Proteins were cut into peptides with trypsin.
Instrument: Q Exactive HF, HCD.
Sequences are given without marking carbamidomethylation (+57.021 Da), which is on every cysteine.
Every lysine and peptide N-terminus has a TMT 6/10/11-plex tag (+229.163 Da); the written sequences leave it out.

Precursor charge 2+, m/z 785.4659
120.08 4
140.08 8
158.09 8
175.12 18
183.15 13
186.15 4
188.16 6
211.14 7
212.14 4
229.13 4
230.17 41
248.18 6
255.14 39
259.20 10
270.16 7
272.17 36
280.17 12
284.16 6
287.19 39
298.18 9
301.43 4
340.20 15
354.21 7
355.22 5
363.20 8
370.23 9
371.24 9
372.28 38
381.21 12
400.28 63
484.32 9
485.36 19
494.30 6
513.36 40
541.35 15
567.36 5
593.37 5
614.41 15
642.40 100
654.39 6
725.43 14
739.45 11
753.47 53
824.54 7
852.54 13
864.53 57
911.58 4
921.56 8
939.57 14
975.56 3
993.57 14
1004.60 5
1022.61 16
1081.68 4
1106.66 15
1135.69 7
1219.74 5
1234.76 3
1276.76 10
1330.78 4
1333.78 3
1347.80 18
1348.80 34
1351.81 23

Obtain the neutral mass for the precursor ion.
Subtract 1.00728 from the m/z and multiply the result by 2: 1568.917 Da.

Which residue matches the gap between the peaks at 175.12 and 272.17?
Difference 97.05, in line with proline (P) (residue mass 97.05).

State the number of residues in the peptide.
Length: 12 residues.

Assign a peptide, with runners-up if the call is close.
#1 GLIEPISM(ox)IVPR (secure, 99%)

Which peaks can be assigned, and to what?
642.40 is b_4, 400.28 is b_2, 864.53 is y_8-CH4SO, 753.47 is prec-CH4SO 2+, 230.17 is cleaved tag, 513.36 is b_3, 255.14 is y_2-NH3, 287.19 is b_1, 372.28 is a_2, 272.17 is y_2, 485.36 is a_3, 175.12 is y_1, 1022.61 is b_8-CH4SO, 1106.66 is y_10-CH4SO, 614.41 is a_4, 939.57 is b_7, 993.57 is y_9-CH4SO, 852.54 is b_6, 183.15 is PI-CO internal, 280.17 is PIS-H2O internal, 739.45 is b_5, 259.20 is a_1, 371.24 is y_3, 484.32 is y_4, 298.18 is PIS internal, 921.56 is b_7-H2O, 158.09 is y_1-NH3, 824.54 is a_6, 354.21 is y_3-NH3, 211.14 is PI internal, 1135.69 is b_9-CH4SO, 654.39 is y_6-CH4SO, 1219.74 is y_11-CH4SO, 567.36 is y_5-CH4SO, 911.58 is a_7, 1234.76 is b_10-CH4SO

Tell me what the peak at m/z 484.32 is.
Ion: y_4. m/z: 484.32. Corresponds to the last 4 residues (IVPR), charge 1+.